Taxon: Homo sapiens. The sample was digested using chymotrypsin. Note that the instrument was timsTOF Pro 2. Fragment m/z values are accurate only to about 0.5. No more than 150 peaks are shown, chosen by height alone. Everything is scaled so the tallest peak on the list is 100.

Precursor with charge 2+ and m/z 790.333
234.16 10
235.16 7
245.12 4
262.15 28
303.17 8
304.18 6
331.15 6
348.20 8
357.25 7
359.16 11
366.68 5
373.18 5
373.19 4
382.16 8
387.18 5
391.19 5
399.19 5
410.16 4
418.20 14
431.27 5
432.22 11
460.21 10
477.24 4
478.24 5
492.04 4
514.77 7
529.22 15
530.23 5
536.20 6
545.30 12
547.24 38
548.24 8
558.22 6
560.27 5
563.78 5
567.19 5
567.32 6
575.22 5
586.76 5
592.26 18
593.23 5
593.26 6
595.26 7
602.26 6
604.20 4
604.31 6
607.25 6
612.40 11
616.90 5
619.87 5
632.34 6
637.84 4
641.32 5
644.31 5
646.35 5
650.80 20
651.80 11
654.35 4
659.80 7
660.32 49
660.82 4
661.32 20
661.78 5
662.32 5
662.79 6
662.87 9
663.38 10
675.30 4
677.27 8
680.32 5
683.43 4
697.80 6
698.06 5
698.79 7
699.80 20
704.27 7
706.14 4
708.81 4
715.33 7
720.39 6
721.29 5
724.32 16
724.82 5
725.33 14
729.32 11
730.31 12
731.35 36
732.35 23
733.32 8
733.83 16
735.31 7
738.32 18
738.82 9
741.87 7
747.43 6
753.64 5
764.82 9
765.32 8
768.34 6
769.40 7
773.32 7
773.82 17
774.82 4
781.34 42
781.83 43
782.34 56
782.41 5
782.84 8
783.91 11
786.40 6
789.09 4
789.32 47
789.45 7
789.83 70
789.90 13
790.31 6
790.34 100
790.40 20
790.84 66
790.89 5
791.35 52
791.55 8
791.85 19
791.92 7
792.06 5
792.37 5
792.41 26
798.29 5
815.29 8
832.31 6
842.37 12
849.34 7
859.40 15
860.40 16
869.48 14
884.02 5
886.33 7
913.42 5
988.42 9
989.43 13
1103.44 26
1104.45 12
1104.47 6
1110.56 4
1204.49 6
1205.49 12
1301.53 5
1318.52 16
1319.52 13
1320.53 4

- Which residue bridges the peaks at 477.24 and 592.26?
  The difference is 115.02, which corresponds to aspartate (D), residue mass 115.03.

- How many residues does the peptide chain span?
  Residues: 13.

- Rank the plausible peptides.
  NFNTDEQALEDHF 99%

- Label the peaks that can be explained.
  234.16 [a2] | 245.12 [b2-NH3] | 262.15 [b2] | 303.17 [y2] | 348.20 [a3] | 359.16 [b3-NH3] | 418.20 [y3] | 460.21 [b4-NH3] | 477.24 [b4] | 529.22 [y4-H2O] | 547.24 [y4] | 548.24 [y4 iso1] | 575.22 [b5-NH3] | 592.26 [b5] | 593.23 [b5 iso1] | 660.32 [y5] | 704.27 [b6-NH3] | 731.35 [y6] | 781.34 [p-H2O^2] | 832.31 [b7-NH3] | 842.37 [y7-NH3] | 849.34 [b7] | 859.40 [y7] | 988.42 [y8] | 1103.44 [y9] | 1104.45 [y9 iso1] | 1204.49 [y10] | 1301.53 [y11-NH3] | 1318.52 [y11] | 1319.52 [y11 iso1]

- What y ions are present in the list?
  y2, y3, y4, y5, y6, y7, y8, y9, y10 and y11.